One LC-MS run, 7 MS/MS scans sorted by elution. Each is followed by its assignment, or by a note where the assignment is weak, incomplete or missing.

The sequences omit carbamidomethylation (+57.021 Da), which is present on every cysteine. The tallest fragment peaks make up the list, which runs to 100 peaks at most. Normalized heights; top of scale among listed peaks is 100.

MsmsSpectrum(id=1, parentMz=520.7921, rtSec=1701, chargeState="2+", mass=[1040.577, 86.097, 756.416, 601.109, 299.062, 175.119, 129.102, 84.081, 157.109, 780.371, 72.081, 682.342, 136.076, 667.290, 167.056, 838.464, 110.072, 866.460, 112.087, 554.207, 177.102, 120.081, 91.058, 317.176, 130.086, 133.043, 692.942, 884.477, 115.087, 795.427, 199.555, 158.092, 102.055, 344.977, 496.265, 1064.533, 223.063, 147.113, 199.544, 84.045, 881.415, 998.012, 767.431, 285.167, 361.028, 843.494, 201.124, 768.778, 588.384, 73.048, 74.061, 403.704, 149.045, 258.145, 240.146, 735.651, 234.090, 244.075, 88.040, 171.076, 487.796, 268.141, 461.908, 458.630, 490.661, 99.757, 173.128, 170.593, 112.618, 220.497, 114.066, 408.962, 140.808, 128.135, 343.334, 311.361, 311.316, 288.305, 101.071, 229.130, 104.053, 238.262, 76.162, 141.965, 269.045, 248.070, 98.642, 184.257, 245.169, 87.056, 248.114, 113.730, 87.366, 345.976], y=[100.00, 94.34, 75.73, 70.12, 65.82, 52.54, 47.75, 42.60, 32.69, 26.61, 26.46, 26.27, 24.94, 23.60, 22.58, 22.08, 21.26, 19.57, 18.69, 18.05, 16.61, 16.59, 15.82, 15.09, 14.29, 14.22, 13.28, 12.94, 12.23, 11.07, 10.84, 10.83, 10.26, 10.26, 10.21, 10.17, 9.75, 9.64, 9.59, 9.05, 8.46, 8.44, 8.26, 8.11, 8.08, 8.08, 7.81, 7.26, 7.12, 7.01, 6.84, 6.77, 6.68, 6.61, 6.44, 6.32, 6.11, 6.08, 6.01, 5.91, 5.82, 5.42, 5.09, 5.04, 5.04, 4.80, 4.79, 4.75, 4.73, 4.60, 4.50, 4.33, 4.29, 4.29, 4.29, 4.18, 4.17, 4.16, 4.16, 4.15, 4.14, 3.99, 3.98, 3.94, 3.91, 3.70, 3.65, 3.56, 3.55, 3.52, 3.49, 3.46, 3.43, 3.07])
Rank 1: RQPNWIAR (prob. 0.99)
Fragment ions:
84.05  Imm-Q-17
86.10  Imm-L/I
87.06  Imm-N
101.07  Imm-Q
112.09  Imm-R-17
157.11  y1-18
158.09  y1-17
175.12  y1
229.13  y2-17
268.14  b2-17
285.17  b2
496.27  b4
682.34  b5
756.42  y6
767.43  a6
795.43  b6
838.46  a7
866.46  b7
884.48  y7
1040.58  parent

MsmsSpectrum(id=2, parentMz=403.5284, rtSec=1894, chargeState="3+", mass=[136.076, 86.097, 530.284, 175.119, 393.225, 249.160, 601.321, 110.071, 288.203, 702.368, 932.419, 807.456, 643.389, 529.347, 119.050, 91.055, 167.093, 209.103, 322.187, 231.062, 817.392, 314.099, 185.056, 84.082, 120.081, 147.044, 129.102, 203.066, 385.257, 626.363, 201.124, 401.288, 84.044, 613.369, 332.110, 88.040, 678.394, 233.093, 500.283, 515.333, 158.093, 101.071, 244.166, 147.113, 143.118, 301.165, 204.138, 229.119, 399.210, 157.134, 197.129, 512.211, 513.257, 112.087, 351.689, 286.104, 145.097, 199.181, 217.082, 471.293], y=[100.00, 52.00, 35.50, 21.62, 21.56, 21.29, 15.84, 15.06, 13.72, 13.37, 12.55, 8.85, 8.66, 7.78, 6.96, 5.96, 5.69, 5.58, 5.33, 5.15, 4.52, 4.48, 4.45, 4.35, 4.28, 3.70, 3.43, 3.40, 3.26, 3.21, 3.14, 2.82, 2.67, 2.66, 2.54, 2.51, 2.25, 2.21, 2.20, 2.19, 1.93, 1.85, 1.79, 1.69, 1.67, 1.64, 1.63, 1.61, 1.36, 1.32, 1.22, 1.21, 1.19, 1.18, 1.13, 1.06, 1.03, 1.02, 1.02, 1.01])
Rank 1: YIDDTAHAFR (prob. 0.99)
Fragment ions:
86.10  Imm-L/I
88.04  Imm-D
110.07  Imm-H
112.09  Imm-R-17
120.08  Imm-F
136.08  Imm-Y
158.09  y1-17
175.12  y1
201.12  internal-ID-28
203.07  internal-DD-28
209.10  internal-AH
217.08  internal-DT
229.12  internal-ID
231.06  internal-DD
249.16  a2
301.17  y5^2+
314.10  internal-DDT-18
322.19  y2
332.11  internal-DDT
351.69  y6^2+
393.23  y3
513.26  y4-17
530.28  y4
601.32  y5
702.37  y6
817.39  y7
932.42  y8

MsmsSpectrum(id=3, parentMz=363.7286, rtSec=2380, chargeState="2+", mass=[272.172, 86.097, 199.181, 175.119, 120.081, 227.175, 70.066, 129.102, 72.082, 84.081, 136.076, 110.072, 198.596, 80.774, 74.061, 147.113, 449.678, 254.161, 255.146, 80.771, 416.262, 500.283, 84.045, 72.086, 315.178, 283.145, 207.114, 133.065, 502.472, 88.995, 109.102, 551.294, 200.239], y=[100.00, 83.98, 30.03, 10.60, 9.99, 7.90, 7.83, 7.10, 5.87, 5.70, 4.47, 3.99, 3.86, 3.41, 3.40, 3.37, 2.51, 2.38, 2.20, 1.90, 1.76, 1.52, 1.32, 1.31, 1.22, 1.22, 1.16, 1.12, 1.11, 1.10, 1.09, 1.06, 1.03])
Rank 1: LIGPQAK (prob. 0.65)
Fragment ions:
70.07  Imm-P
84.05  Imm-Q-17
84.08  Imm-K-17
86.10  Imm-L/I
129.10  y1-18
147.11  y1
199.18  a2
227.18  b2
500.28  y5

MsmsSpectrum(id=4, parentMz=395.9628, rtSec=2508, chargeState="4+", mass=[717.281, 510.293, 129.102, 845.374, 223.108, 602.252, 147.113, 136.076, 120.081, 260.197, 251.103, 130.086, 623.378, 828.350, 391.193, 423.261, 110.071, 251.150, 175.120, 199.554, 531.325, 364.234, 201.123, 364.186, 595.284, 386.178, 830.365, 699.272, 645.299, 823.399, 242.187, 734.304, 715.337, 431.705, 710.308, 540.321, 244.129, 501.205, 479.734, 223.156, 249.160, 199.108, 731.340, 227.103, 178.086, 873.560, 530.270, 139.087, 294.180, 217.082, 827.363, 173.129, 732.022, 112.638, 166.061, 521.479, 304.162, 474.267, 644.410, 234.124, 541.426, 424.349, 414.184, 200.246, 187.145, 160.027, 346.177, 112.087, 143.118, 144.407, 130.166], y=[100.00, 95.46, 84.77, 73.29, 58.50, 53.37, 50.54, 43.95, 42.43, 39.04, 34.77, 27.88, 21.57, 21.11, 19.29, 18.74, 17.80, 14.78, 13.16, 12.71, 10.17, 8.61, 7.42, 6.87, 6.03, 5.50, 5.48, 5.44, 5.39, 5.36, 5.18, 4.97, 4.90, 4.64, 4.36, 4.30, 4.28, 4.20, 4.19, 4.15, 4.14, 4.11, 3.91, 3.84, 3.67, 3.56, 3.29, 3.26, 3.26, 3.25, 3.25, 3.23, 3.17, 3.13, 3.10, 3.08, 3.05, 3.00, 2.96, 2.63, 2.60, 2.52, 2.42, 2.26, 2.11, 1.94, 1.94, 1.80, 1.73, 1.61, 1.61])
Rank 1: KDTDRNDIISYLK (prob. 0.99)
Fragment ions:
112.09  Imm-R-17
129.10  y1-18
130.09  y1-17
136.08  Imm-Y
147.11  y1
227.10  b2-17
242.19  y2-18
244.13  b2
260.20  y2
346.18  internal-ISY-18
364.19  internal-ISY
386.18  internal-DRN
414.18  b7-18^2+
423.26  y3
474.27  y8-18^2+
479.73  b8^2+
501.21  internal-DRND
510.29  y4
623.38  y5
827.36  b7-18
828.35  b7-17
845.37  b7

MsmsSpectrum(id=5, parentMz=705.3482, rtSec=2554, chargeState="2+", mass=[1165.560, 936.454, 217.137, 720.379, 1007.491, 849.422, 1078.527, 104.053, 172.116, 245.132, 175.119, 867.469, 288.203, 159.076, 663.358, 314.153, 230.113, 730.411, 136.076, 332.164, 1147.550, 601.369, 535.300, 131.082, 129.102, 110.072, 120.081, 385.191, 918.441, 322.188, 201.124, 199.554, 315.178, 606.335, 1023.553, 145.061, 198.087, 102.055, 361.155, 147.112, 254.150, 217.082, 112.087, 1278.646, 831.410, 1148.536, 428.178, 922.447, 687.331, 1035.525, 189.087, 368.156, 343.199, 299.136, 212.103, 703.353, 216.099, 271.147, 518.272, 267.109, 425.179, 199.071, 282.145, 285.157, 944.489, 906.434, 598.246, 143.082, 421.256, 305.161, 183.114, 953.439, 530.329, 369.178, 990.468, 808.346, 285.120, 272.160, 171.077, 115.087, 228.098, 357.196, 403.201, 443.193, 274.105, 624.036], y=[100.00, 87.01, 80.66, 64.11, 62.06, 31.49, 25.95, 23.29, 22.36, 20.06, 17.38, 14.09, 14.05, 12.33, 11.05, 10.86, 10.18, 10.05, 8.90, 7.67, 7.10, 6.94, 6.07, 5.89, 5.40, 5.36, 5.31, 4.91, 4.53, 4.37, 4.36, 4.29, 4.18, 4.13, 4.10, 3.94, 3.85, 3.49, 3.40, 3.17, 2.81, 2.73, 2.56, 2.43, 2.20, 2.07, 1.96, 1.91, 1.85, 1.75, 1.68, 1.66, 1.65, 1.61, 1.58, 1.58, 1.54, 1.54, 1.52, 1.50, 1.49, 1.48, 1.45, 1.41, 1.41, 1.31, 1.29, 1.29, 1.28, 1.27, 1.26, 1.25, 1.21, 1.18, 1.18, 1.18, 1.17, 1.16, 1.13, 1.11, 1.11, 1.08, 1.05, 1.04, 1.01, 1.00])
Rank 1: MISAASEGGANVFR (prob. 0.99)
Fragment ions:
102.06  Imm-E
104.05  Imm-M
112.09  Imm-R-17
115.09  internal-AA-28
120.08  Imm-F
131.08  internal-SA-28
143.08  internal-AA
159.08  internal-SA
175.12  y1
183.11  internal-IS-18
189.09  internal-SE-28
199.07  internal-SE-18
201.12  internal-IS
212.10  internal-SAA-18
217.08  internal-SE
217.14  a2
230.11  internal-SAA
245.13  b2
254.15  internal-ISA-18
272.16  internal-ISA
274.11  internal-SEG
285.16  internal-ANV
305.16  y2-17
314.15  b3-18
322.19  y2
332.16  b3
343.20  internal-ISAA
385.19  b4-18
403.20  b4
421.26  y3
518.27  y4-17
535.30  y4
606.34  y5
663.36  y6
703.35  y7-17
720.38  y7
831.41  y8-18
849.42  y8
918.44  y9-18
936.45  y9
990.47  y10-17
1007.49  y10
1078.53  y11
1147.55  y12-18
1148.54  y12-17
1165.56  y12
1278.65  y13

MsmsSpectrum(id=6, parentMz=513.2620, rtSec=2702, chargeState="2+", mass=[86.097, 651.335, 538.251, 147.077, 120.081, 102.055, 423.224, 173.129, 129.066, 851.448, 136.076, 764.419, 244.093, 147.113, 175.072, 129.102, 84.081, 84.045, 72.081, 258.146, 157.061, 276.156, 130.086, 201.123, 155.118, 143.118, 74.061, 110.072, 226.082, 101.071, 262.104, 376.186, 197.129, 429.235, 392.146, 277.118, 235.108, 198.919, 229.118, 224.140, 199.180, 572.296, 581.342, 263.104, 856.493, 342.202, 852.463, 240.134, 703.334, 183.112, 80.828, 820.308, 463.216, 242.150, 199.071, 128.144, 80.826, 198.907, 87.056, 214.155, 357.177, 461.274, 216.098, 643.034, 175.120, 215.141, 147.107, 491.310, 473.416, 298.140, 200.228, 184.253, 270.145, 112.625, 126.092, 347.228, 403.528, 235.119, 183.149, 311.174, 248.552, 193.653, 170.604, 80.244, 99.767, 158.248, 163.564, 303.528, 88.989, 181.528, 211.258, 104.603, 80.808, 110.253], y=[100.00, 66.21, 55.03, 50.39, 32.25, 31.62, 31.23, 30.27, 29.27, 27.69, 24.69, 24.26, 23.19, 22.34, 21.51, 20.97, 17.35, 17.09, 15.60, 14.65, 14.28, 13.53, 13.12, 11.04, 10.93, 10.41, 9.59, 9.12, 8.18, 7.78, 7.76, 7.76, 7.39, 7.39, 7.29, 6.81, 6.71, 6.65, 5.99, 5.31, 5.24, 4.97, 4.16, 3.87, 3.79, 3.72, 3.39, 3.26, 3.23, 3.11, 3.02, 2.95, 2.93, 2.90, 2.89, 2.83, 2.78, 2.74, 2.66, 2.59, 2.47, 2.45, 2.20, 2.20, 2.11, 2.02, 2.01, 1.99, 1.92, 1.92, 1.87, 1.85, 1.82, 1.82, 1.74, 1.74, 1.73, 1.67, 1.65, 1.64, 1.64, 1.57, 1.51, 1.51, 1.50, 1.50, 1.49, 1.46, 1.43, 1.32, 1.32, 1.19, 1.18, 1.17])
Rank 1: SSSLIDFEK (prob. 0.99)
Fragment ions:
84.05  Imm-E-18
84.08  Imm-K-17
86.10  Imm-L/I
102.06  Imm-E
120.08  Imm-F
129.10  y1-18
130.09  y1-17
147.08  a2
147.11  y1
157.06  b2-18
173.13  internal-SL-28
175.07  b2
183.11  internal-SL-18
201.12  internal-SL
229.12  internal-ID
235.11  internal-DF-28
244.09  b3-18
258.15  y2-18
262.10  b3
263.10  internal-DF
276.16  y2
277.12  internal-FE
342.20  internal-LID
357.18  b4-18
376.19  internal-IDF
392.15  internal-DFE
423.22  y3
429.24  internal-SLID
538.25  y4
651.34  y5
764.42  y6
851.45  y7

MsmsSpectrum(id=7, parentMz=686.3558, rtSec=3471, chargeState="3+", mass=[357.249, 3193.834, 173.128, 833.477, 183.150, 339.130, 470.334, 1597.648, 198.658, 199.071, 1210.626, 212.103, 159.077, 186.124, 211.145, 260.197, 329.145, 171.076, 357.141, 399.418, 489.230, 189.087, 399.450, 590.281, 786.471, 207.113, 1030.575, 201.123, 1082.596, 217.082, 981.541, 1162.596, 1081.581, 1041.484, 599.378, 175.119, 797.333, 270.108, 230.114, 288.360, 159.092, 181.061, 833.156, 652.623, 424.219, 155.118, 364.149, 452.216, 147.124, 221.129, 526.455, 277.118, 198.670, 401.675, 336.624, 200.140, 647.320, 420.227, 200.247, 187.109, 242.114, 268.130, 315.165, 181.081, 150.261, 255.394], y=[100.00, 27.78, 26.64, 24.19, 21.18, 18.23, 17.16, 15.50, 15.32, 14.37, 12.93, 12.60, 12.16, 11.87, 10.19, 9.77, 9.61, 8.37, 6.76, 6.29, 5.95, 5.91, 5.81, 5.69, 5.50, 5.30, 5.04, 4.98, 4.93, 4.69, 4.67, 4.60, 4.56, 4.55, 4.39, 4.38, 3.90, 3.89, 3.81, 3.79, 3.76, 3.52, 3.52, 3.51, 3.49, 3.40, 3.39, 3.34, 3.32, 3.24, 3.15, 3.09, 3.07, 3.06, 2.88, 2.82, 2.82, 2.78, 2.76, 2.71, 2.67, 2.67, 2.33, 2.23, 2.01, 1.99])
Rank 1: ESASLSSGKETFSFEIPLK (prob. 0.90)
Fragment ions:
189.09  a2
199.07  b2-18
217.08  b2
260.20  y2
270.11  b3-18
315.17  internal-GKE
357.14  b4-18
357.25  y3
364.15  internal-SFE
470.33  y4
599.38  y5
833.48  y7
1210.63  y10

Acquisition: Species of origin: Schistosoma mansoni. Experimental condition: material: esophageal fragment; time: adult, 45 days after mouse infection. Proteolysis was carried out with trypsin.